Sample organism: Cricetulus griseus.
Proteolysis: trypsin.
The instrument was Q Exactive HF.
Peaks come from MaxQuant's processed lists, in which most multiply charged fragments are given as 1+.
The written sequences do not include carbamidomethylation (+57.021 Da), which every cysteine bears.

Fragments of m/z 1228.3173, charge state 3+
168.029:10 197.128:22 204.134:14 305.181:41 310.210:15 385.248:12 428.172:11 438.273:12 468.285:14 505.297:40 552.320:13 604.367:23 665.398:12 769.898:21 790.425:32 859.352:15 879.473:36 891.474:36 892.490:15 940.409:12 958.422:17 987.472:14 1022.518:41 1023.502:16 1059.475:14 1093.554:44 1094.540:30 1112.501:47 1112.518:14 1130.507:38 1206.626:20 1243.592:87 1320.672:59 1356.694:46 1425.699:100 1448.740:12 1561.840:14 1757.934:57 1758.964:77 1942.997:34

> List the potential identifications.
DGPSAGCTIVTALLSLALGQPVLQNLAMTGEVSLTGK
Probability correct: 0.99
Could also be: none found

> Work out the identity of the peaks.
197.13 internal PV
204.13 y(2)
305.18 y(3)
310.21 internal PVL
428.17 b(5)
505.30 y(5)
604.37 y(6)
665.40 internal PVLQNL
790.43 y(8)
859.35 b(9)
879.47 y(17)²⁺
891.47 y(9)
940.41 b(10)-H2O
958.42 b(10)
1022.52 y(10)
1059.48 b(11)
1093.55 y(11)
1112.50 b(12)-H2O
1130.51 b(12)
1206.63 y(12)
1243.59 b(13)
1320.67 y(13)
1356.69 b(14)
1425.70 b(15)-H2O
1448.74 y(14)
1561.84 y(15)
1757.93 y(17)
1943.00 y(19)